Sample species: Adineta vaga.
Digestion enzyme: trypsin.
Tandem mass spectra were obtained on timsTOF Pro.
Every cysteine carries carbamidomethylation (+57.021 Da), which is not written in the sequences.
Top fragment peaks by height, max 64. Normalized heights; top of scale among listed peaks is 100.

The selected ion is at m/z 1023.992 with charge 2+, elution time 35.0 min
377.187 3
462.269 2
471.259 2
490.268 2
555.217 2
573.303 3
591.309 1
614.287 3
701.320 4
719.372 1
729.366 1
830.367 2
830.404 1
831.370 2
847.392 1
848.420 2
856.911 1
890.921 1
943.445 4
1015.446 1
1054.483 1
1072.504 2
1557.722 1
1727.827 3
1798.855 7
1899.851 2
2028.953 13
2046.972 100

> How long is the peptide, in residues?
18 amino acid residues.

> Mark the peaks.
614.287 y5; 701.320 y6 +S; 830.367 y7 +E; 943.445 y8 +L; 1557.722 y13; 1727.827 y15 +GL; 1798.855 y16 +A; 377.187 b4; 490.268 b5 +L; 591.309 b6 +T; 719.372 b7 +Q; 848.420 b8 +E; 1054.483 y9-NH3; 890.921 y16-H2O++; 573.303 b6-H2O; 830.404 b8-H2O; 462.269 a5; 2046.972 prec; 831.370 y7 M+1

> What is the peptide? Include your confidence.
TFAGLTQEQQLESNSHEK
How sure: 0.99

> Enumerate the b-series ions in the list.
b4, b5, b6, b7 and b8.

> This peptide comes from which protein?
AAA+ ATPase domain-containing protein (EDS130_LOCUS21941, A0A814RSU4, Adineta ricciae), residues 4335 to 4352 (shared; other genes: 3).